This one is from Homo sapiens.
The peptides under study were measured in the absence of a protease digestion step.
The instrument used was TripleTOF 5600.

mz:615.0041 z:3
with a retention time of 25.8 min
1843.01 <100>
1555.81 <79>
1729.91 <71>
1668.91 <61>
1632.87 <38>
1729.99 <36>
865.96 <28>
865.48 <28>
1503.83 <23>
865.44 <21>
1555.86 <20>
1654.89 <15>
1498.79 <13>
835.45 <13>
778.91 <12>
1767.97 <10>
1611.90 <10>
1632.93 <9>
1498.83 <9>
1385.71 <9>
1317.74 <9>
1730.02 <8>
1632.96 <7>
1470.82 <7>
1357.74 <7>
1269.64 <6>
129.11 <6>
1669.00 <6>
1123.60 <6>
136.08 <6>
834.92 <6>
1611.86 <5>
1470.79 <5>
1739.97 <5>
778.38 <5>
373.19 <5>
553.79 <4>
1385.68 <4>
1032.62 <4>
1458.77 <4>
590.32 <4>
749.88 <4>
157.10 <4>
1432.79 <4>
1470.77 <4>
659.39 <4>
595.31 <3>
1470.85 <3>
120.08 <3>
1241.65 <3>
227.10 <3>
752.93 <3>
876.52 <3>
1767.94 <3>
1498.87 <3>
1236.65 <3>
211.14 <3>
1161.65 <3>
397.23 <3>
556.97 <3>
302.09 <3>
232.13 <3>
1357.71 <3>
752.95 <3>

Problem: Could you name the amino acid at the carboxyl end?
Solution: Glycine [G].

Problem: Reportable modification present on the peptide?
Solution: Modifications to report: none.

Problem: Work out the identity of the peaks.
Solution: y(3) +GVG at 232.13, y(8) at 876.52, y(10) +GV at 1032.62, y(11) +E at 1161.65, y(12) +R at 1317.74, y(12)++ at 659.39, y(13) +D at 1432.79, y(14) +A at 1503.83, y(15) +E at 1632.87, y(16) +P at 1729.91, y(16)++ at 865.48, b(2) +IP at 211.14, b(11) at 1236.65, b(13) +YV at 1498.79, b(14) +I at 1611.90, b(15) +G at 1668.91, b(16) +V at 1767.97, y(2)-H2O at 157.10, a(13) at 1470.79, a(16) at 1739.97, prec at 1843.01, immonium Y at 136.08

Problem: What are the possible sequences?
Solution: {"IPEADREGVIRYVIGVG": 0.99}

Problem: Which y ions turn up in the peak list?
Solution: y3, y8, y10, y11, y12, y13, y14, y15 and y16.

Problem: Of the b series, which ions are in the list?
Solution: b2, b11, b13, b14, b15 and b16.

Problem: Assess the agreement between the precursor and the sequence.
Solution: Calc. m/z 615.0073, error -5.1 ppm.